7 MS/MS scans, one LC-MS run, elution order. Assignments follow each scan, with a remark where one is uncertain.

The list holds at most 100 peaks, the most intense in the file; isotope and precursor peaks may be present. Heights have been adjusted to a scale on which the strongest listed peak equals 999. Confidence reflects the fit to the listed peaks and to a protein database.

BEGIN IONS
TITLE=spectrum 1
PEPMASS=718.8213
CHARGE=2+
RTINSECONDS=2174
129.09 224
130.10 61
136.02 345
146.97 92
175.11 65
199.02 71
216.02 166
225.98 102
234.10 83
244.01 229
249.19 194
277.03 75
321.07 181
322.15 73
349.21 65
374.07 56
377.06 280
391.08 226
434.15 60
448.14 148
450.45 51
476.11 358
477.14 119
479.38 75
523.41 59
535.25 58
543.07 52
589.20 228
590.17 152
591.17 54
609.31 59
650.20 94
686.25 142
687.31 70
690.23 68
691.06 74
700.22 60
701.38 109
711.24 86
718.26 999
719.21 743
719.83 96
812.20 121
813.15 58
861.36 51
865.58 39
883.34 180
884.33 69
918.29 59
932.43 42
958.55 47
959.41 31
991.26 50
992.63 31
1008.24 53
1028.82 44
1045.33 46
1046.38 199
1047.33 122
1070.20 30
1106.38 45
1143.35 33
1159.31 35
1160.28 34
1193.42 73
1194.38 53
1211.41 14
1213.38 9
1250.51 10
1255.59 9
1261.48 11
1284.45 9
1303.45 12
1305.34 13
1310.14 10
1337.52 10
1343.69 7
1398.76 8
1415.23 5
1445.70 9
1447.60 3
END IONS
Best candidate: no confident match
Precursor neutral mass: 1435.628 Da

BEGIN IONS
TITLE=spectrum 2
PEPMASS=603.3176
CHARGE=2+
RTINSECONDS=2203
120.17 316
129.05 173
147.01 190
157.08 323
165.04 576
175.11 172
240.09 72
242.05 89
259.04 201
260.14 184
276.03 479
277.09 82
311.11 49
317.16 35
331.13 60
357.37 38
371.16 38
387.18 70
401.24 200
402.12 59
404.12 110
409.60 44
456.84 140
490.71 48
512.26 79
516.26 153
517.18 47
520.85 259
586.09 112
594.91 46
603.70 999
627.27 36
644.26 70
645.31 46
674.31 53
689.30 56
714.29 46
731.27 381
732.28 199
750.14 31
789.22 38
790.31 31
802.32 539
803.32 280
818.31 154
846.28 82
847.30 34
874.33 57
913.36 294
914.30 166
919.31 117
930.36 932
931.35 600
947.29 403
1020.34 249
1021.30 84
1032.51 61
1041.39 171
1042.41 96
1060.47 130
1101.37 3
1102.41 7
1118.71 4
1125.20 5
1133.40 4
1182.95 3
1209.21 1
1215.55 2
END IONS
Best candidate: FQQASQDLLR (very strong)
Elemental formula: C52H84N16O17 | Calculated mass: 1204.6200 Da | Bond coverage: 7 of 9 | Precursor neutral mass: 1204.621 Da
Peak assignments:
* 157.08 = y1-18
* 175.11 = y1
* 259.04 = b2-17
* 276.03 = b2
* 387.18 = b3-17
* 401.24 = y3
* 402.12 = y3+i
* 404.12 = b3
* 456.84 = y8-18(2+)
* 516.26 = y4
* 517.18 = y4+i
* 520.85 = y9-18(2+)
* 627.27 = y5-17
* 644.26 = y5
* 714.29 = y6-17
* 731.27 = y6
* 732.28 = y6+i
* 802.32 = y7
* 803.32 = y7+i
* 913.36 = y8-17
* 914.30 = y8-17+i
* 930.36 = y8
* 931.35 = y8+i
* 1041.39 = y9-17
* 1042.41 = y9-17+i

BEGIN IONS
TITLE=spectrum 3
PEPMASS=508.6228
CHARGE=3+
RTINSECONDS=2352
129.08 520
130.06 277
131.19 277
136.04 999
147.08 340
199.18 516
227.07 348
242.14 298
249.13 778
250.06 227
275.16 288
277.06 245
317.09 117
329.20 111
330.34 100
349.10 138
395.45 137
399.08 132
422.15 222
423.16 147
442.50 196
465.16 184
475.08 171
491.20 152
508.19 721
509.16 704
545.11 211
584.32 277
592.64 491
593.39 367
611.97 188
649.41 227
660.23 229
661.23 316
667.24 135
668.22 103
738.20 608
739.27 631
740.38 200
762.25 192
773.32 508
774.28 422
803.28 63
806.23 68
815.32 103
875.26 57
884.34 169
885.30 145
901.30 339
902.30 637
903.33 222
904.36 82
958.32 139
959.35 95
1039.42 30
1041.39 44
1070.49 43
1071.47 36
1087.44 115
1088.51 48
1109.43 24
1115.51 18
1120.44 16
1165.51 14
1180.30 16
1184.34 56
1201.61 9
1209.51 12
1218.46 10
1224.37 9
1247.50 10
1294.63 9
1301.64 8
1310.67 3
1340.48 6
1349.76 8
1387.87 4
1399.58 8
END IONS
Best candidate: LLLPEGIQRENNK (very strong)
Elemental formula: C66H114N20O21 | Calculated mass: 1522.8467 Da | Bond coverage: 8 of 12 | Organism: Xenopus laevis | Precursor neutral mass: 1522.847 Da
Peak assignments:
* 129.08 = y1-18
* 131.19 = y2(2+)
* 147.08 = y1
* 199.18 = a2
* 227.07 = b2
* 592.64 = y10(2+)
* 649.41 = y11(2+)
* 660.23 = y5
* 884.34 = y7-17
* 901.30 = y7
* 958.32 = y8
* 959.35 = y8+i
* 1070.49 = y9-17
* 1071.47 = y9-17+i
* 1087.44 = y9
* 1088.51 = y9+i
* 1184.34 = y10

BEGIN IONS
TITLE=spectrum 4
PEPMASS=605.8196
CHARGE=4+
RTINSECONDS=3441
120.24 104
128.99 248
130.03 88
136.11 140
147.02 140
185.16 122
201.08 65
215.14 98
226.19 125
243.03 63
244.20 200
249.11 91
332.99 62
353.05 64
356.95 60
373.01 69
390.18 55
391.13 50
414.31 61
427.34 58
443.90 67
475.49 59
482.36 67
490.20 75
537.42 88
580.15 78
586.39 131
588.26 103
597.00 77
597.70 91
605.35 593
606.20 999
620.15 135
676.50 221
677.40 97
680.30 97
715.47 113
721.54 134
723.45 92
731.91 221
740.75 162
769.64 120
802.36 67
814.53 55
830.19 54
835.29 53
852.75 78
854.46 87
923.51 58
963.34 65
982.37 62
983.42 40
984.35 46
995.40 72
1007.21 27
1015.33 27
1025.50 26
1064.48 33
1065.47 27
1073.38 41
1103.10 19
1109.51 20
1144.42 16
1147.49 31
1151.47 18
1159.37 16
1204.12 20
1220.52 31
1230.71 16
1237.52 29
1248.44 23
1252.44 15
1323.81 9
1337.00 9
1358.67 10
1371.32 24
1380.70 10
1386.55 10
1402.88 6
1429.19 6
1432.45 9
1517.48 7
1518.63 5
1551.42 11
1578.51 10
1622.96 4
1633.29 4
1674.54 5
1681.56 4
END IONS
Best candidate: QMLGERIYPVIHEMHPTLAGK (strong)
Elemental formula: C108H174N30O29S2 | Calculated mass: 2419.2504 Da | Bond coverage: 7 of 20 | Precursor neutral mass: 2419.249 Da
Peak assignments:
* 136.11 = imm. Y
* 147.02 = y1
* 243.03 = b2-17
* 373.01 = b3
* 586.39 = y6
* 715.47 = b6 or y13(2+)
* 723.45 = y7
* 854.46 = y8
* 1064.48 = b18-18(2+)
* 1073.38 = b18(2+)
* 1109.51 = b19(2+)

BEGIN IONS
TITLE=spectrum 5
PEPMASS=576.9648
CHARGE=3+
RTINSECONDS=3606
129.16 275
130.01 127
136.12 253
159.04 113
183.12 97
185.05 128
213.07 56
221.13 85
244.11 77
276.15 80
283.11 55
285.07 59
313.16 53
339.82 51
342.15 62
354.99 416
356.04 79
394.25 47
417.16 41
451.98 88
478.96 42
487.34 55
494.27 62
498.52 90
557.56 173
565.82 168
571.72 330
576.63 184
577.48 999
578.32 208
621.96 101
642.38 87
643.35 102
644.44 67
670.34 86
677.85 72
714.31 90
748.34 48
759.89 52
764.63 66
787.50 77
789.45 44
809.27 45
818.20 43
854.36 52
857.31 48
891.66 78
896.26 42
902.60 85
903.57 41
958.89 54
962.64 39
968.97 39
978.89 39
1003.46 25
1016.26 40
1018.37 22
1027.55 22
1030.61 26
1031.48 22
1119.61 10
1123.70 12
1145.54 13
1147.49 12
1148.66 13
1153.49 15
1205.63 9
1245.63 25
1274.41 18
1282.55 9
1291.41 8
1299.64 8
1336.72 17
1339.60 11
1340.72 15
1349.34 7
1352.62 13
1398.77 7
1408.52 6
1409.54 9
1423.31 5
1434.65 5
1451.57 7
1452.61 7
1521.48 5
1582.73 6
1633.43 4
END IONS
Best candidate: VDTAGHVFTSDIPIEK (very weak)
Precursor neutral mass: 1727.873 Da
Peak assignments:
* 129.16 = y1-18
* 276.15 = y2
* 451.98 = y8(2+)
* 565.82 = b11(2+)
* 643.35 = y11(2+)
* 714.31 = y6
* 902.60 = y8
* 903.57 = y8+i
* 1148.66 = y10
* 1340.72 = b13
* 1582.73 = b15

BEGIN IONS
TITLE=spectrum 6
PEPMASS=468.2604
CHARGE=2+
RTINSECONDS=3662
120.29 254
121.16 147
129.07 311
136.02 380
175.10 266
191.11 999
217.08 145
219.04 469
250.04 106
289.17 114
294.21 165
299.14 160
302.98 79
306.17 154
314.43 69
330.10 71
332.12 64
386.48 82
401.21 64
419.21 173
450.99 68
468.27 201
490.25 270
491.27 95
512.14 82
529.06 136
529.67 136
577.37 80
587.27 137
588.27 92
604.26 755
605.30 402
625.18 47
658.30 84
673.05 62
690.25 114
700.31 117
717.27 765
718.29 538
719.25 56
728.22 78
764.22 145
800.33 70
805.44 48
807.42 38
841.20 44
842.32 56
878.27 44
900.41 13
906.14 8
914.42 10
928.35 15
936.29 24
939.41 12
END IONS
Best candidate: AFLNAIMR (strong)
Elemental formula: C42H70N12O10S | Calculated mass: 934.5059 Da | Bond coverage: 6 of 7 | Precursor neutral mass: 934.506 Da
Peak assignments:
* 175.10 = y1
* 191.11 = a2
* 219.04 = b2
* 289.17 = y2-17
* 306.17 = y2
* 332.12 = b3
* 401.21 = y3-18
* 419.21 = y3
* 490.25 = y4
* 491.27 = y4+i
* 587.27 = y5-17
* 604.26 = y5
* 700.31 = y6-17
* 717.27 = y6

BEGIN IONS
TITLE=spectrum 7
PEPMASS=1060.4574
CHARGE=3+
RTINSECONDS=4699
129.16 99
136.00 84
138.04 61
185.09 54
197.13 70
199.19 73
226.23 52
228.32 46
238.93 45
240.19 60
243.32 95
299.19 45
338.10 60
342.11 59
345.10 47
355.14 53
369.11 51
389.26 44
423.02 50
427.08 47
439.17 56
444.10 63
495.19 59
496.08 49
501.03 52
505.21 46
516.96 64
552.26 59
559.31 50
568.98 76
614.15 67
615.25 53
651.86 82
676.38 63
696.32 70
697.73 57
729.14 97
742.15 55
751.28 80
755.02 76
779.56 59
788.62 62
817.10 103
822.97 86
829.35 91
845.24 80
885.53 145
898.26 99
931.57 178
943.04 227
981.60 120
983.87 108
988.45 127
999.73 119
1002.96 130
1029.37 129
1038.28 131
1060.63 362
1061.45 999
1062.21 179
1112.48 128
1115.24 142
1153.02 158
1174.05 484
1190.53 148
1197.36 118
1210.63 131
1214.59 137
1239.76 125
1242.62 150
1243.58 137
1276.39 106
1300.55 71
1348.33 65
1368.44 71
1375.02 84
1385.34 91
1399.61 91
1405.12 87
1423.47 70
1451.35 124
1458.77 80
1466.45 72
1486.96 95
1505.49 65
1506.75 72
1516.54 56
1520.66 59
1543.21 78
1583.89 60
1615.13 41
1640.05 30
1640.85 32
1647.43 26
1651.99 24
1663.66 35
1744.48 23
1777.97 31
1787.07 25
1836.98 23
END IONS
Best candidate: unknown
Precursor neutral mass: 3178.350 Da

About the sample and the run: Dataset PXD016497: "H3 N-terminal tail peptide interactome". The sample material stems from Xenopus laevis. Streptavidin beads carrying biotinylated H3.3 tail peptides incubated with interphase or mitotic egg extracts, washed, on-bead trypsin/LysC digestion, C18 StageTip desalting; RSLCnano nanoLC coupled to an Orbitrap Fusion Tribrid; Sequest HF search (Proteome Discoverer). Recorded for this sample: material: egg extract; extract: biotinylated H3.3 N-terminal tail peptide pull-down, streptavidin beads. Proteolysis was carried out with trypsin. Fragment ions were generated by HCD. MS2 resolution: low (0.5 m/z tolerance).